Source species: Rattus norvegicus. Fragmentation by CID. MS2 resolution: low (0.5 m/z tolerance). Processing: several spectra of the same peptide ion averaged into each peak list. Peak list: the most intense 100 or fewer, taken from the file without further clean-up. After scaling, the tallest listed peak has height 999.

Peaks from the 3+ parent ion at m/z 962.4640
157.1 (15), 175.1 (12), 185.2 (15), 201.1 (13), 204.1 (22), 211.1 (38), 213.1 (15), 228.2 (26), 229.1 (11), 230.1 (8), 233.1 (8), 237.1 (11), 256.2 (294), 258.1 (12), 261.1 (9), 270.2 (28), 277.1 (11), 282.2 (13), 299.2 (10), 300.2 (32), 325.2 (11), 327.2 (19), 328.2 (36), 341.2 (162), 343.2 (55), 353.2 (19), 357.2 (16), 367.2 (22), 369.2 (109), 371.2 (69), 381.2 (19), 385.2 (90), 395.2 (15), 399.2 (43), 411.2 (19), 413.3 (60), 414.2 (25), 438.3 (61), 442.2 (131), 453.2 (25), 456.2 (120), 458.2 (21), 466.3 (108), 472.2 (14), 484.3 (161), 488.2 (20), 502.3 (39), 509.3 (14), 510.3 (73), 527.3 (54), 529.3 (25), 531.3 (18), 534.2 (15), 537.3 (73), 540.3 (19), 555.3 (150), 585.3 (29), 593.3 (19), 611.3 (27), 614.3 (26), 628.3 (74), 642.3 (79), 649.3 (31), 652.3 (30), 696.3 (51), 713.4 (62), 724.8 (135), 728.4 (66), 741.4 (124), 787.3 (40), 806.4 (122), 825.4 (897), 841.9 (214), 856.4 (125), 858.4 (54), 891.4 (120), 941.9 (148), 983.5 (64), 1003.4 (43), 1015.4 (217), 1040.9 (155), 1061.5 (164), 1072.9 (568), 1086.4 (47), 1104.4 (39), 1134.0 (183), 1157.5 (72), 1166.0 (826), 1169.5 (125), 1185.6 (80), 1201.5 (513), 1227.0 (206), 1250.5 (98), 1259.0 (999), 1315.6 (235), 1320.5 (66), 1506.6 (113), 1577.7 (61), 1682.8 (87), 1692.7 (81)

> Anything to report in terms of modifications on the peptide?
Yes, this peptide has oxidation on M9.

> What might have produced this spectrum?
VGVIDAWDM[+15.9949]TVAYGTNDVHPPEEVVR [0.99]

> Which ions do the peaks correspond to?
y(1) (175.1), y(4) (502.3), y(6) (728.4), y(7) (825.4), y(7)^2 (413.3), y(9) (1061.5), y(12)^2 (696.3), y(13)^2 (724.8), y(14)^2 (806.4), y(15) (1682.8), y(15)^2 (841.9), y(16)^2 (891.4), y(17)^2 (941.9), y(18)^2 (1015.4), y(19)^2 (1072.9), y(20)^2 (1166.0), y(21)^2 (1201.5), y(22)^2 (1259.0), y(23)^2 (1315.6), b(3) (256.2), b(4) (369.2), b(5) (484.3), b(6) (555.3), b(7) (741.4), b(8) (856.4), b(9) (1003.4), b(10) (1104.4), y(5)-NH3 (614.3), b(5)-H2O (466.3), b(6)-H2O (537.3), b(10)-H2O (1086.4), b(11)-H2O (1185.6), b(15)-H2O (1577.7), a(3) (228.2), a(4) (341.2), a(5) (456.2), a(6) (527.3), a(7) (713.4), y(22)-NH3^2 or y(22)-H2O^2 (1250.5)

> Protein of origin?
NXPE family member 4 (Nxpe4, Q5XI89), residues 506 to 531.

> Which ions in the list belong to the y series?
y1, y4, y6, y7, y9, y12, y13, y14, y15, y16, y17, y18, y19, y20, y21, y22 and y23.

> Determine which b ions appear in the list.
b3, b4, b5, b6, b7, b8, b9 and b10.